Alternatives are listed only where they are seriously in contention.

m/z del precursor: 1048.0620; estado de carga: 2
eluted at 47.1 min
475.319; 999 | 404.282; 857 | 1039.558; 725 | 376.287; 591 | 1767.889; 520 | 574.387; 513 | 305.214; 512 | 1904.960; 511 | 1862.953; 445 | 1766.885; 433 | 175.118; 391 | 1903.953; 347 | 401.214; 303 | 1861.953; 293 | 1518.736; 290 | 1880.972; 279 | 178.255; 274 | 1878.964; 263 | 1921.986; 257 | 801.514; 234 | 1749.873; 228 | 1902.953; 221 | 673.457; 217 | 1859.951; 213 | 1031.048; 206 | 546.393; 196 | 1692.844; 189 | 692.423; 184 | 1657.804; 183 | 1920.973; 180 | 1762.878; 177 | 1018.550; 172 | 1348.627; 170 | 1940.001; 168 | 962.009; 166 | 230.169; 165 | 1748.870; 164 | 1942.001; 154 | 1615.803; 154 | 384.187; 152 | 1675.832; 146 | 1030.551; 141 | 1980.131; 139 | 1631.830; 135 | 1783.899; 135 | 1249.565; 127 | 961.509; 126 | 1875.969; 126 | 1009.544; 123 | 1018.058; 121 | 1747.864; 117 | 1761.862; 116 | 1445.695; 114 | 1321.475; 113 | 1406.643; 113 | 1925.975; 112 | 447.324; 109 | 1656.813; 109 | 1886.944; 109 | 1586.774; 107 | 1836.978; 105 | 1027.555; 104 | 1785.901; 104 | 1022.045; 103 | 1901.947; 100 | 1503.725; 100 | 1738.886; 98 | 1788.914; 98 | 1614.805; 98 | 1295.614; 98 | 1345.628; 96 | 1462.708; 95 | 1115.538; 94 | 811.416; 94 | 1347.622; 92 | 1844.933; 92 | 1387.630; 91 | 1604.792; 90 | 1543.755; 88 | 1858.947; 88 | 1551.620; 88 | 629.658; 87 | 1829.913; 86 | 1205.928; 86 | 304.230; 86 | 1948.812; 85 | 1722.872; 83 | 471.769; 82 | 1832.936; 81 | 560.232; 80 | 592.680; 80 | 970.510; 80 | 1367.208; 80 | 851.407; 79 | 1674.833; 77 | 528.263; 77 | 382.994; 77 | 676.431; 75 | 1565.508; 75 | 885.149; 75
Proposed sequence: not identified
Neutral mass: 2094.109 Da

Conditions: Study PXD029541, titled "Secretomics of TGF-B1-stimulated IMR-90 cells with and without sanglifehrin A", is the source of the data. The sample originates from Homo sapiens. The study asks whether the natural product sanglifehrin A, which targets the collagen chaperone cyclophilin B, reduces collagen secretion by activated myofibroblasts. The secreted proteins of TGF-beta1-stimulated IMR-90 lung fibroblasts, with and without sanglifehrin A, were profiled by TMT-labelled quantitative proteomics. Each run holds a fraction of one multiplexed pool. Sample details: strain: IMR-90; material: lung fibroblast culture supernatant (secretome); method: TMT multiplexed, Orbitrap Fusion Lumos; extract: tryptic peptides. The peptides come from proteins digested with trypsin.